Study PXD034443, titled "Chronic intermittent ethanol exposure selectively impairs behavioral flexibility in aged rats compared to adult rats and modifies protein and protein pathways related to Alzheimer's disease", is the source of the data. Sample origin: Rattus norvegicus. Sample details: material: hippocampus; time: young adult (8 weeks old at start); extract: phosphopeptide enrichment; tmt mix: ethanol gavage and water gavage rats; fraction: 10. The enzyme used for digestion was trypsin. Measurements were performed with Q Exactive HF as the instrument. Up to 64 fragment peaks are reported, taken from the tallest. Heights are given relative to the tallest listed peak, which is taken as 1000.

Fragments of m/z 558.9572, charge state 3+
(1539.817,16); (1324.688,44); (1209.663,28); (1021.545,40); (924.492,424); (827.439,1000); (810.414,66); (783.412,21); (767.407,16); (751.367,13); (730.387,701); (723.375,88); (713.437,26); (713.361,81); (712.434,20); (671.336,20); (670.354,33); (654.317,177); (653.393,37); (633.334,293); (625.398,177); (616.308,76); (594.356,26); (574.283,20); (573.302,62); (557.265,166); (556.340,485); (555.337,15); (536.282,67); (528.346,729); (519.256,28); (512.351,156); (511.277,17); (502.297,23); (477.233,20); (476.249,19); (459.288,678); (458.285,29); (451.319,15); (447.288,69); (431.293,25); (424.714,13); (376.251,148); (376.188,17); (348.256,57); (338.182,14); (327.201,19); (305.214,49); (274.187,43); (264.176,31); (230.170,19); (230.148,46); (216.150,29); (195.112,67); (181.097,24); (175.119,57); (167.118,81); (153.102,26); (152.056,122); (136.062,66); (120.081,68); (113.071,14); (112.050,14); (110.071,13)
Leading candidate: [TMTpro]-AT[Phospho]PPPPPPPTYR
Probability: 99%
Other contenders: none
Modifications: a TMTpro tag on the N-terminus and phosphorylation on T2
Elemental formula: C69[13C]7H117N16[15N]2O22P
Theoretical neutral mass: 1673.8503 Da
Measured neutral mass: 1673.850 Da
Residues the ladder does not order: P9-T10
Interpreted peaks: int(PP-CO) 167.118, y1+ 175.119, int(PP) 195.112, whole tag 305.214, y2+ 338.182, a1+ 348.256, b1+ 376.251, b2-H3PO4+ 459.288, y9++ 511.277, y4-NH3+ 519.256, y4+ 536.282, b3-H3PO4+ 556.340, b2+ 557.265, y5-NH3+ 616.308, y5+ 633.334, b4-H3PO4+ 653.393, b3+ 654.317, y6-NH3+ 713.361, a4+ 723.375, y6+ 730.387, b4+ 751.367, y7-NH3+ 810.414, y7+ 827.439, y8+ 924.492, y9+ 1021.545